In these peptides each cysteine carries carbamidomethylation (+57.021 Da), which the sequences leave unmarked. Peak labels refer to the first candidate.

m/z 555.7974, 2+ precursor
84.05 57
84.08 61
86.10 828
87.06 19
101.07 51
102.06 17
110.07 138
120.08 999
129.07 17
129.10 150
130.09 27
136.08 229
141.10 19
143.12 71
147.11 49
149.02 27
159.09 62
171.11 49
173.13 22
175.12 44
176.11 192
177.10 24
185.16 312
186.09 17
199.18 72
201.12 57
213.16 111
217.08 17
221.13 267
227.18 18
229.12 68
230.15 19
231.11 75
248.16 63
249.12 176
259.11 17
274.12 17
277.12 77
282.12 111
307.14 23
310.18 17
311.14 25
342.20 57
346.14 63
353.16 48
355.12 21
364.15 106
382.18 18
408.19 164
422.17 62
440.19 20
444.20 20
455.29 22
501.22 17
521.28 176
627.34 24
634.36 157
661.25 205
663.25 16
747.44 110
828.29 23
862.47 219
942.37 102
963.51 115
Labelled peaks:
84.08 → immonium K-NH3
86.10 → immonium L/I
120.08 → immonium F
129.10 → y1-H2O
130.09 → y1-NH3
147.11 → y1
199.18 → internal LL-CO
201.12 → internal DL-CO
217.08 → internal TD
221.13 → a2
227.18 → internal LL
229.12 → internal DL
230.15 → y2-H2O
231.11 → b2-H2O
248.16 → y2
249.12 → b2
274.12 → internal LC
342.20 → internal DLL
346.14 → b3-H2O
364.15 → b3
408.19 → y3
455.29 → internal DLLL
521.28 → y4
634.36 → y5
747.44 → y6
862.47 → y7
963.51 → y8
Suggested sequence: FTDLLLCTK, firm, 99%
PTMs: only the fixed ones
Molecular formula: C50H83N11O15S
Precursor mass error: +1.0 ppm
Intensity explained: 64%
Order taken from the database: none

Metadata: Sample from Homo sapiens. Experimental condition: run type: fraction series; strain: Hep3B; material: cells; health: hepatocellular carcinoma; method: Q Exactive, data-dependent LC-MS/MS; fraction: fraction 15. For these spectra the fragmentation method was HCD.